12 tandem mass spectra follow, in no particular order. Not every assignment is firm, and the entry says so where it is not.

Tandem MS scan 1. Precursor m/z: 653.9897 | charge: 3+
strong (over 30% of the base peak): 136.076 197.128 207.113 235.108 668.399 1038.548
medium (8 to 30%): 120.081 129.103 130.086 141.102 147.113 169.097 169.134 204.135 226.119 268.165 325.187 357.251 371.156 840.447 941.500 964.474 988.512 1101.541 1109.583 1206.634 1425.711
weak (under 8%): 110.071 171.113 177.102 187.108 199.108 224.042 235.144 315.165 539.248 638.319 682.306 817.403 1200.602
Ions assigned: no assignments
Proposed peptide: no peptide assigned
Precursor neutral mass: 1958.947 Da

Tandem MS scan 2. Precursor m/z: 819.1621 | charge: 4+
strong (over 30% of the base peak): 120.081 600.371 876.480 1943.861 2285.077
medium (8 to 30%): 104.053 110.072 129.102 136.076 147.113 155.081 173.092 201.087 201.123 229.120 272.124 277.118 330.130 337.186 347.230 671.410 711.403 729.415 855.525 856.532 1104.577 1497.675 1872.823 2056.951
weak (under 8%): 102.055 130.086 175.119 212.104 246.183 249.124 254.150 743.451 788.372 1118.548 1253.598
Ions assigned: {"147.11": "y1 +K", "246.18": "y2 +V", "347.23": "y3 +T", "600.37": "y6 +PGV", "729.42": "y7 +E", "876.48": "y8 +F", "1104.58": "y10 +DL", "1497.68": "b11", "1872.82": "b14 +PYD", "1943.86": "b15 +A", "2056.95": "b16 +L", "2285.08": "b18 +LD", "129.10": "y1-H2O", "130.09": "y1-NH3", "711.40": "y7-H2O", "155.08": "int PG", "201.12": "int VT", "229.12": "int LD", "249.12": "int FE-CO", "254.15": "int PGV", "277.12": "int FE", "102.06": "immonium E", "110.07": "immonium H", "120.08": "immonium F", "136.08": "immonium Y"}
Proposed peptide: RFITYW[Oxidation]GYQEHPYDALLDLFEPGVTVK
Reliability: 20%
Close rivals: RFITYWGYQEH[Oxidation]PYDALLDLFEPGVTVK, 10%; something else, 70%
Too few site-determining ions to place the modification firmly.
Precursor neutral mass: 3272.619 Da

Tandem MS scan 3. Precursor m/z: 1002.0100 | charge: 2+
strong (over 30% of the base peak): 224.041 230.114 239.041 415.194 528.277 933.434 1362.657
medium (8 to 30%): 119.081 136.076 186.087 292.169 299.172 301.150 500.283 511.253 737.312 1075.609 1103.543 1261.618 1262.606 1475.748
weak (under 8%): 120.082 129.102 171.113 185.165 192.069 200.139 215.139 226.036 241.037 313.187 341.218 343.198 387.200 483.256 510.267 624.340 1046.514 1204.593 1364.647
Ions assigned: no assignments
Proposed peptide: unknown
Precursor neutral mass: 2002.005 Da

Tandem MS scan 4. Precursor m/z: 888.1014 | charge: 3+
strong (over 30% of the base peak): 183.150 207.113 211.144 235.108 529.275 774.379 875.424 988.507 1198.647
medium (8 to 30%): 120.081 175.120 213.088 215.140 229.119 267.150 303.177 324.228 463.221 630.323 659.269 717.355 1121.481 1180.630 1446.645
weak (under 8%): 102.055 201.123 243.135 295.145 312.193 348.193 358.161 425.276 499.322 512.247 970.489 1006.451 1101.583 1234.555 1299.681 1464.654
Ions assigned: {"175.12": "y1 +R", "303.18": "y3 +GA", "529.28": "y5 +PE", "630.32": "y6 +T", "717.36": "y7 +S", "774.38": "y8 +G", "875.42": "y9 +T", "988.51": "y10 +L", "1101.58": "y11 +I", "1198.65": "y12 +P", "1299.68": "y13 +T", "235.11": "b2 +SF", "348.19": "b3 +L", "463.22": "b4 +D", "1006.45": "b9", "1121.48": "b10 +D", "1234.56": "b11 +I", "1464.65": "b13 +ET", "512.25": "y5-NH3", "970.49": "y10-H2O", "1180.63": "y12-H2O", "1446.65": "b13-H2O", "207.11": "a2", "183.15": "int PI-CO", "201.12": "int LD-CO", "211.14": "int PI", "215.14": "int LT", "229.12": "int LD", "243.14": "int IE", "312.19": "int TPI", "324.23": "int PIL", "358.16": "int LDE", "425.28": "int TPIL", "102.06": "immonium E", "120.08": "immonium F"}
Proposed peptide: SFLDEN[Ammonia-loss]GFLDIETPILTGSTPEGAR
Reliability: 70%
Close rivals: something else, 30%
Precursor neutral mass: 2661.282 Da

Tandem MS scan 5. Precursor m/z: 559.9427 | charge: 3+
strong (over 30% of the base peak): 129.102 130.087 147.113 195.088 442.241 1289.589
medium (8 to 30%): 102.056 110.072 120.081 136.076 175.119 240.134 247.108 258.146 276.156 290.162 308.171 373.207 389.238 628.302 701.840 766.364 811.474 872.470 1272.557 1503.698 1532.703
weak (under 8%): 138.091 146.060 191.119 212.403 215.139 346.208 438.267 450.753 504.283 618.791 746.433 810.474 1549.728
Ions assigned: {"147.11": "y1 +K", "276.16": "y2 +E", "389.24": "y3 +L", "618.79": "y10 2+", "442.24": "b4", "628.30": "b6 +AD", "1289.59": "b11", "701.84": "b12 2+ +L", "766.36": "b13 2+ +E", "129.10": "y1-H2O", "130.09": "y1-NH3", "258.15": "y2-H2O", "1503.70": "y13-H2O", "1272.56": "b11-NH3", "102.06": "immonium E"}
Proposed peptide: RAVDADRAW[Trp->Kynurenin]EDLEK
Reliability: 35%
Close rivals: something else, 65%
Precursor neutral mass: 1676.806 Da

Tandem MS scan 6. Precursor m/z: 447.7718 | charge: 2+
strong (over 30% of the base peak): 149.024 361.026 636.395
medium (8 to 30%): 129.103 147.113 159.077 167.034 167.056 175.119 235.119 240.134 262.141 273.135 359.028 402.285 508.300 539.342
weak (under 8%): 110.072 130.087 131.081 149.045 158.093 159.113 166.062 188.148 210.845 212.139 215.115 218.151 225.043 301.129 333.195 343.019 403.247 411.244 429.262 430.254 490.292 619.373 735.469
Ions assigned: {"147.11": "y1 +K", "402.29": "y3 +VR", "539.34": "y4 +H", "636.40": "y5 +P", "735.47": "y6 +V", "159.08": "b2 +AS", "129.10": "y1-H2O", "130.09": "y1-NH3", "619.37": "y5-NH3", "240.13": "b3-H2O", "131.08": "a2", "490.29": "int PHVR", "110.07": "immonium H"}
Proposed peptide: ASVPHVRK at M+1
Reliability: 99%
Share of listed intensity explained: 42%
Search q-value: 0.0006
Taxon: Bacillus subtilis
Precursor neutral mass: 893.529 Da (M+1 peak)

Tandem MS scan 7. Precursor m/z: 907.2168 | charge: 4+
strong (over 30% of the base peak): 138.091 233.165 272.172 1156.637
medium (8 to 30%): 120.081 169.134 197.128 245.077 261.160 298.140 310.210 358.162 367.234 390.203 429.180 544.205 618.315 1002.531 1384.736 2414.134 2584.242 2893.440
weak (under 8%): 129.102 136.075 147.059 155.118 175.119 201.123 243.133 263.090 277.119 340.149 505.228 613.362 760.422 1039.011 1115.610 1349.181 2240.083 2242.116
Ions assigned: {"175.12": "y1 +R", "1002.53": "y10", "1115.61": "y11 +L", "1039.01": "y19 2+", "2240.08": "y20 +Y", "2414.13": "y21 +C[+71.0371]", "2584.24": "y23 +GI", "1349.18": "y24 2+ +L", "2893.44": "y26 +PV", "261.16": "b2 +IF", "390.20": "b3 +E", "618.32": "b5 +LD", "1384.74": "b12", "233.17": "a2", "310.21": "int IPV", "340.15": "int ELD-H2O", "358.16": "int ELD", "367.23": "int PVLG", "505.23": "int FELD", "120.08": "immonium F", "136.08": "immonium Y"}
Proposed peptide: IFELDIPVLGIC[+71.0371]YGMQLMTHYLGGKVEAASQR at M+2
Reliability: 90%
Taxon: Bacillus subtilis
Precursor neutral mass: 3624.838 Da (M+2 peak)

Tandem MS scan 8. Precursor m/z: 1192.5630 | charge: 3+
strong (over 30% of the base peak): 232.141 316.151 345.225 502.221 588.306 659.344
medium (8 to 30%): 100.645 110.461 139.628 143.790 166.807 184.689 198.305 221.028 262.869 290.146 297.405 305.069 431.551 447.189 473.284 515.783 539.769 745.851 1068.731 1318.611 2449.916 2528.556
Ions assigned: {"232.14": "y2 +RG", "345.23": "y3 +I", "473.28": "y4 +Q", "588.31": "y5 +N[Deamidated]", "659.34": "y6 +A", "1318.61": "y12", "447.19": "b4", "316.15": "int SDL"}
Proposed peptide: MSDLLQDVNQQLDQTANTLESTDQDIAN[Deamidated]QIRG
Reliability: 55%
Close rivals: MSDLLQDVNQQLDQTANTLESTDQDIANQ[Deamidated]IRG, 5%; something else, 40%
Too few site-determining ions to place the modification firmly.
Precursor neutral mass: 3574.667 Da

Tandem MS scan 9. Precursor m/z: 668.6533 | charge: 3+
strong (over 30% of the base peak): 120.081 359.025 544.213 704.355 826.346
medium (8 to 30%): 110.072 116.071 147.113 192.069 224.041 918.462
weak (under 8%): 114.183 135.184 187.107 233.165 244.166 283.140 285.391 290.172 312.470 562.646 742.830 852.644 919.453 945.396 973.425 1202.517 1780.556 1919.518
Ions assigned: {"147.11": "y1 +K", "290.17": "y2 +E[Methyl]", "704.36": "y8", "918.46": "y10 +DV", "544.21": "b5", "826.35": "b8 +PAN", "973.43": "b9 +F", "283.14": "int PAN", "110.07": "immonium H", "120.08": "immonium F"}
Proposed peptide: HYGGEPANFLDVGGGATAE[Methyl]K
Reliability: 40%
Close rivals: something else, 60%
Precursor neutral mass: 2002.938 Da

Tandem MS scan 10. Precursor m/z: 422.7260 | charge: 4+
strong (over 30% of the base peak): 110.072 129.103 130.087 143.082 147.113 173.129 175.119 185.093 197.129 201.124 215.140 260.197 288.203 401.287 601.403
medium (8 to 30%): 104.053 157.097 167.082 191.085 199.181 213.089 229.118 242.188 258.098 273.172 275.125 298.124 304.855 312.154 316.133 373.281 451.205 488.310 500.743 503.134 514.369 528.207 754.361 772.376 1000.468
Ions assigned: {"147.11": "y1 +K", "260.20": "y2 +L", "373.28": "y3 +L", "488.31": "y4 +D", "185.09": "b2 +PS", "316.13": "b3 +M", "528.21": "b5 +PD", "451.21": "b8 2+ +VHH", "1000.47": "b9 +V", "500.74": "b9 2+", "129.10": "y1-H2O", "130.09": "y1-NH3", "242.19": "y2-H2O", "167.08": "b2-H2O", "298.12": "b3-H2O", "157.10": "a2", "173.13": "int SL-CO", "201.12": "int SL", "213.09": "int PD", "229.12": "int LD", "275.13": "int HH", "312.15": "int PDV", "104.05": "immonium M", "110.07": "immonium H"}
Proposed peptide: PSMPDVHHVSLDLLK
Reliability: 99%
Share of listed intensity explained: 56%
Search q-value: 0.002
Taxon: Bacillus subtilis
Precursor neutral mass: 1686.875 Da
Termini: one end was not made by the enzyme

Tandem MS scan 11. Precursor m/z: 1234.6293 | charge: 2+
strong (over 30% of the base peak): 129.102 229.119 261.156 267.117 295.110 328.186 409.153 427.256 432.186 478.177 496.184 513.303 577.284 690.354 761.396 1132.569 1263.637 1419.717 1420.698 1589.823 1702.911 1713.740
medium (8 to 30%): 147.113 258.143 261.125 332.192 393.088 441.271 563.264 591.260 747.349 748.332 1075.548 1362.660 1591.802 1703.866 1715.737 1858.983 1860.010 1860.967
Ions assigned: {"147.11": "y1 +K", "261.16": "y2 +N", "332.19": "y3 +A", "577.28": "y5 +NM", "690.35": "y6 +L", "761.40": "y7 +A", "1075.55": "y10 +SNI", "1132.57": "y11 +G", "1263.64": "y12 +M", "1362.66": "y13 +V", "1419.72": "y14 +G", "1589.82": "y16 +GL", "1702.91": "y17 +I", "1858.98": "y19 +GV", "295.11": "b2 +M[Oxidation]F", "409.15": "b3 +N", "496.18": "b4 +S", "129.10": "y1-H2O", "432.19": "b4-CH4SO", "478.18": "b4-H2O", "591.26": "b5-H2O", "747.35": "b7-H2O", "748.33": "b7-NH3", "267.12": "a2", "258.14": "int SIG"}
Proposed peptide: M[Oxidation]FNSIGVIGLGVMGSNIALNMANK at M+1
Reliability: 99%
Share of listed intensity explained: 70%
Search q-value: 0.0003
Taxon: Bacillus subtilis
Precursor neutral mass: 2467.244 Da (M+1 peak)

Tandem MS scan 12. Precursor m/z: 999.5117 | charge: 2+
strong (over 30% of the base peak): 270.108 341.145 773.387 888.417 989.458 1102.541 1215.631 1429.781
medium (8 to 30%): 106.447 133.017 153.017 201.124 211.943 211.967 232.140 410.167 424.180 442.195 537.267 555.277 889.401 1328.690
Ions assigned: {"232.14": "y2 +GR", "773.39": "y7", "888.42": "y8 +N[Deamidated]", "989.46": "y9 +T", "1102.54": "y10 +L", "1215.63": "y11 +I", "1429.78": "y13 +TI", "201.12": "a2", "270.11": "int PDG", "341.15": "int PDGA", "442.20": "int PDGAT", "555.28": "int PDGATI"}
Proposed peptide: DLPDGATIILTN[Deamidated]NVAEQGR
Reliability: 85%
Close rivals: something else, 15%
Share of listed intensity explained: 79%
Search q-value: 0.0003
Taxon: Bacillus subtilis
Precursor neutral mass: 1997.009 Da

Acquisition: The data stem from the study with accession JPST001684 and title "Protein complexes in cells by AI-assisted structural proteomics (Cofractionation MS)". The sample material stems from Bacillus subtilis subsp. subtilis str. 168. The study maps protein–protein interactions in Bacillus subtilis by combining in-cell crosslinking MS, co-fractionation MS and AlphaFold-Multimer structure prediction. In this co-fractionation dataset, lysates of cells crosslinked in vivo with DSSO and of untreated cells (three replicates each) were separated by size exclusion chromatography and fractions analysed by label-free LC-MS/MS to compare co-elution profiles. Digestion of the proteins employed trypsin. The instrument in this experiment was Q Exactive.